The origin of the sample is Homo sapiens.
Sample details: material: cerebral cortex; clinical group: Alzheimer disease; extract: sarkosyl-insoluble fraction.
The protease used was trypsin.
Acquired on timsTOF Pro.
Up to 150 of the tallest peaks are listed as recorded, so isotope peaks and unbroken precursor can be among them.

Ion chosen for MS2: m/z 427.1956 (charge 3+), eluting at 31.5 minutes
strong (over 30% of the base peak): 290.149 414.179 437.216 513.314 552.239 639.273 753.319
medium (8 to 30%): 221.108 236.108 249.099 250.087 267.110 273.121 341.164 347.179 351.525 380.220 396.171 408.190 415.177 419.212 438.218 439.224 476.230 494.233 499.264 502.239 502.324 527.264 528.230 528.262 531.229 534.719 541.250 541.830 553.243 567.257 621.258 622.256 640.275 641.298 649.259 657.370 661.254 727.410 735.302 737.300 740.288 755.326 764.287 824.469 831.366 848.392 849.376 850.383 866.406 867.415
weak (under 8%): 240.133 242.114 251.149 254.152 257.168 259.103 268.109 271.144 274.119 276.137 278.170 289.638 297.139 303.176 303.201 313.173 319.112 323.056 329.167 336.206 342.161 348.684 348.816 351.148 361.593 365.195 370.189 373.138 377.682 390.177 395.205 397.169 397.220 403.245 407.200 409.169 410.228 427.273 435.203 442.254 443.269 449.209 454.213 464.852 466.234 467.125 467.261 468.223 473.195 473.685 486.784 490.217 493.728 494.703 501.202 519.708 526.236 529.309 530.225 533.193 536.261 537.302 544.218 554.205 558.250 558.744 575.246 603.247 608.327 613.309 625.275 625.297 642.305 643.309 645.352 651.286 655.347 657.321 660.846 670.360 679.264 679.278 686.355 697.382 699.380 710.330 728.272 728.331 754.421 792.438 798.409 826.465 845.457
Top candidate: FEHLNSDFDR
How sure: 99%
Could also be: n/a
Cleavages seen: 7 of 9 | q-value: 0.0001 | Cleavage: one end was not made by the enzyme
Matched peaks: 249.099: internal EH-H2O, 251.149: internal HL, 259.103: b2-H2O+, 267.110: internal EH, 268.109: y4-NH3++, 273.121: y2-NH3+, 290.149: y2+, 365.195: internal HLN, 396.171: b3-H2O+, 414.179: b3+, 419.212: y3-H2O+, 437.216: y3+, 438.218: y3+ isotope, 439.224: y3+ 2nd isotope, 493.728: y8-NH3++, 502.239: y8++, 527.264: b4+, 544.218: b9-H2O++, 552.239: y4+, 553.243: y4+ isotope, 558.250: y9-NH3++, 613.309: a5+, 621.258: y5-H2O+, 622.256: y5-NH3+, 639.273: y5+, 640.275: y5+ isotope, 641.298: b5+, 642.305: b5+ isotope, 643.309: b5+ 2nd isotope, 710.330: b6-H2O+, 728.331: b6+, 735.302: y6-H2O+, 753.319: y6+, 848.392: y7-H2O+, 849.376: y7-NH3+, 850.383: y7-NH3+ isotope, 866.406: y7+, 867.415: y7+ isotope